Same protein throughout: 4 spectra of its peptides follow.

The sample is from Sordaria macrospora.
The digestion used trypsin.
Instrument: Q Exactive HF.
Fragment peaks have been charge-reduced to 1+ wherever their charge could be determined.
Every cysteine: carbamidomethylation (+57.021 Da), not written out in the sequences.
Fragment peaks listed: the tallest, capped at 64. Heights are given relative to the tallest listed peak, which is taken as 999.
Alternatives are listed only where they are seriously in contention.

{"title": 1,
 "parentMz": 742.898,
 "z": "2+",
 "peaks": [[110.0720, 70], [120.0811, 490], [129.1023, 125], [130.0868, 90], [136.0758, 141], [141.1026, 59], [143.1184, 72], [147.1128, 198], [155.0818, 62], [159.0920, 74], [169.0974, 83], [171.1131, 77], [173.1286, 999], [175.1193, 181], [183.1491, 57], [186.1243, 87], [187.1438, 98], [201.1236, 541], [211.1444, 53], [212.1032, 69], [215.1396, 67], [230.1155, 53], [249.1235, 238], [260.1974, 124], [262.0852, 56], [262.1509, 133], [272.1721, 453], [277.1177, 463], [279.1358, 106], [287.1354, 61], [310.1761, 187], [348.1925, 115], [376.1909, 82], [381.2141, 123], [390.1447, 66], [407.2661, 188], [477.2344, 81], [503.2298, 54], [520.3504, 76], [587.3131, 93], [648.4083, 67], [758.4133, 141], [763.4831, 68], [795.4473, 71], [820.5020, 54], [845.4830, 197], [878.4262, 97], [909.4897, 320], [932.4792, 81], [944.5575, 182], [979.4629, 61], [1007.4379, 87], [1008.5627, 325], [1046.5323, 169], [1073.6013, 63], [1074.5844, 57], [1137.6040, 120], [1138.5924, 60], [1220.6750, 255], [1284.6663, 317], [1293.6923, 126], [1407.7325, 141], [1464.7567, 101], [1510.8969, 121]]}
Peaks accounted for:
- y1, 147.1128
- y2, 260.1974
- y3, 407.2661
- y4, 520.3504
- y5, 648.4083
- y6, 795.4473
- y7, 909.4897
- y8, 1008.5627
- y9, 1137.6040
- y10, 1284.6663
- b2, 201.1236
- b3, 348.1925
- b4, 477.2344
- y1-H2O, 129.1023
- y1-NH3, 130.0868
- y8-CH4SO, 944.5575
- y9-CH4SO, 1073.6013
- y10-CH4SO, 1220.6750
- a2, 173.1286
- internal FE-CO, 249.1235
- internal NM[Oxidation], 262.0852
- internal FE, 277.1177
- internal NM[Oxidation]Q, 390.1447
- internal NM[Oxidation]QL, 503.2298
- immonium F, 120.0811
Peptide matches:
#1 TVFEVNM[Oxidation]QLFLK (prob. 99%)

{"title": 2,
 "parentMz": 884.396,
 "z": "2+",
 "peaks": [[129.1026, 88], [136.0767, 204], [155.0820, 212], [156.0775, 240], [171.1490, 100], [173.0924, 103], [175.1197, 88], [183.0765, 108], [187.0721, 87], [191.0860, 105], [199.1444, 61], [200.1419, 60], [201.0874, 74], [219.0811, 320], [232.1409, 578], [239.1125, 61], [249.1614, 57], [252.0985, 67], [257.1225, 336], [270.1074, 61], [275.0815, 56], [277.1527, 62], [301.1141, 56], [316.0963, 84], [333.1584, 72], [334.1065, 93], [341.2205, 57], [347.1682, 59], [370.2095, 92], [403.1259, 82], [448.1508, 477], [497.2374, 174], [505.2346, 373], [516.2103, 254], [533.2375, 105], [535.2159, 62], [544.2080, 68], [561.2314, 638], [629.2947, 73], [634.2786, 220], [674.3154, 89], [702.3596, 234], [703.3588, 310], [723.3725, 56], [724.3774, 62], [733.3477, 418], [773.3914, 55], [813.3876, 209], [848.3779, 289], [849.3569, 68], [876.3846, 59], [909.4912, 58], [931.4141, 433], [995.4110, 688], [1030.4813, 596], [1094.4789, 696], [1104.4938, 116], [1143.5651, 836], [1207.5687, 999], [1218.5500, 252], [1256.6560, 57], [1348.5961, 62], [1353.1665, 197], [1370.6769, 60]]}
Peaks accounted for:
- y1, 175.1197
- y2, 232.1409
- y3, 347.1682
- y5, 505.2346
- y6, 634.2786
- y7, 733.3477
- y8, 848.3779
- y9, 995.4110
- y10, 1094.4789
- y11, 1207.5687
- b2, 219.0811
- b3, 334.1065
- b4, 448.1508
- b5, 561.2314
- b6, 674.3154
- b7, 773.3914
- y9-CH4SO, 931.4141
- y10-CH4SO, 1030.4813
- y11-CH4SO, 1143.5651
- y12-CH4SO, 1256.6560
- b2-CH4SO, 155.0820
- b3-CH4SO, 270.1074
- b3-H2O, 316.0963
- b5-CH4SO, 497.2374
- b5-NH3, 544.2080
- a2, 191.0860
- a5, 533.2375
- internal AD, 187.0721
- internal ADN, 301.1141
- internal NIL, 341.2205
Peptide matches:
#1 M[Oxidation]ADNILVM[Oxidation]DVEGTDGR (prob. 99%)

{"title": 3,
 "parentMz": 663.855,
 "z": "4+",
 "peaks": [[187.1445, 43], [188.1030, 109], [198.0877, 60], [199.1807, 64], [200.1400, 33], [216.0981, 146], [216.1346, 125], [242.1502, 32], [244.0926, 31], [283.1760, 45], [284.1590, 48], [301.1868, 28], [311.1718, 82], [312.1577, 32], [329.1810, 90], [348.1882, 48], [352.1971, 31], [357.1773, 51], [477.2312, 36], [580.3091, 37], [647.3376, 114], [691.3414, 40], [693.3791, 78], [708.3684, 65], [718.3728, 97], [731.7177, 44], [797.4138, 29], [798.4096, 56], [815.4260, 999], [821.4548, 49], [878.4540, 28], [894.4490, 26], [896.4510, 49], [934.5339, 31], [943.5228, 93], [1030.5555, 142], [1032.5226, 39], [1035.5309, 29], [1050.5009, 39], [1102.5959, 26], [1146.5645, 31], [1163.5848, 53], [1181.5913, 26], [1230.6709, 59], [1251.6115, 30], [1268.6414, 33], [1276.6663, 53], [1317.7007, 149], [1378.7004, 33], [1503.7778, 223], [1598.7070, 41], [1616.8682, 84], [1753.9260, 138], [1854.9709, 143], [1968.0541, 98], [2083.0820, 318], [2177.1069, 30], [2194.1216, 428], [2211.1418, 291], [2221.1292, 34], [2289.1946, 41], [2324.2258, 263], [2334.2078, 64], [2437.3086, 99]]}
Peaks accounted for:
- y3, 348.1882
- y4, 477.2312
- y6, 647.3376
- y7, 718.3728
- y8, 815.4260
- y9, 943.5228
- y10, 1030.5555
- y12, 1230.6709
- y13, 1317.7007
- y14, 1503.7778
- y15, 1616.8682
- y16, 1753.9260
- y17, 1854.9709
- y18, 1968.0541
- y19, 2083.0820
- y20, 2211.1418
- y21, 2324.2258
- y22, 2437.3086
- b2, 216.0981
- b3, 329.1810
- y2-H2O, 216.1346
- y8-H2O, 797.4138
- y20-NH3, 2194.1216
- b2-H2O, 198.0877
- b3-H2O, 311.1718
- b3-NH3, 312.1577
- a2, 188.1030
- a3, 301.1868
- internal IQ, 242.1502
- internal QD, 244.0926
- internal LTH, 352.1971
- internal IQD, 357.1773
Peptide matches:
#1 NTLIQDLTHIWSSISKPAGLENSK (prob. 99%)

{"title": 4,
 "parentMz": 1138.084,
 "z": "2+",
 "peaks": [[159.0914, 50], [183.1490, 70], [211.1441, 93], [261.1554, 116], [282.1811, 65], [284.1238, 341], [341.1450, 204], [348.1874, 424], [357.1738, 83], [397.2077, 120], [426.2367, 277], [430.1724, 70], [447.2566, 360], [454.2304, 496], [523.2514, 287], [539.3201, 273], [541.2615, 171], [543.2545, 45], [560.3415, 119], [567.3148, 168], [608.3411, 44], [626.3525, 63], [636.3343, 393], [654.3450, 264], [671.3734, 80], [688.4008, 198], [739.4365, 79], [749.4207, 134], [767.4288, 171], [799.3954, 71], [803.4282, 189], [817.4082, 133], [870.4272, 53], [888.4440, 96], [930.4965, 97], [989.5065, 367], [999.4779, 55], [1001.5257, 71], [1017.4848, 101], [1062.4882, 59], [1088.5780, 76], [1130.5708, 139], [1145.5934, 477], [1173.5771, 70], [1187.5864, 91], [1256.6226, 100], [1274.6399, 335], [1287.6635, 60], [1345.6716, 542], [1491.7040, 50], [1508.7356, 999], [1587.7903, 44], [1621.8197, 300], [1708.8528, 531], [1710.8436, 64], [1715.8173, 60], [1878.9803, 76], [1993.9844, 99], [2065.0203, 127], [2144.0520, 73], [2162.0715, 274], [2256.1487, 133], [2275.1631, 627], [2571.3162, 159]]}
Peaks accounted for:
- y2, 261.1554
- y3, 348.1874
- y4, 447.2566
- y5, 560.3415
- y6, 688.4008
- y7, 803.4282
- y8, 989.5065
- y9, 1088.5780
- y10, 1145.5934
- y11, 1274.6399
- y12, 1345.6716
- y13, 1508.7356
- y14, 1621.8197
- y15, 1708.8528
- y18, 1993.9844
- y19, 2065.0203
- y20, 2162.0715
- b2, 211.1441
- b3, 282.1811
- b4, 397.2077
- b5, 454.2304
- b6, 567.3148
- b7, 654.3450
- b8, 767.4288
- b9, 930.4965
- b10, 1001.5257
- b11, 1130.5708
- b12, 1187.5864
- b16, 1715.8173
- y6-NH3, 671.3734
- y11-H2O, 1256.6226
- y13-NH3, 1491.7040
- y20-H2O, 2144.0520
- b7-H2O, 636.3343
- b8-H2O, 749.4207
- a2, 183.1490
- a5, 426.2367
- a6, 539.3201
- a7, 626.3525
- a8, 739.4365
- prec, 2275.1631
- internal PAD, 284.1238
- internal PADG, 341.1450
- internal DQI, 357.1738
- internal WDQ, 430.1724
- internal PADGLS, 541.2615
- internal WDQI, 543.2545
- immonium W, 159.0914
Peptide matches:
#1 IPADGLSIYAEGVWDQIVSNK (prob. 99%)

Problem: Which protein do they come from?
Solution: GB1/RHD3-type G domain-containing protein (SEY1, A0A8S8ZF01).

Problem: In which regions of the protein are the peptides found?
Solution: MADNILVMDVEGTDGR (107-122), TVFEVNMQLFLK (167-178), NTLIQDLTHIWSSISKPAGLENSK (206-229), IPADGLSIYAEGVWDQIVSNK (292-312).

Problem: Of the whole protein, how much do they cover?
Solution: 73/861 residues (8%).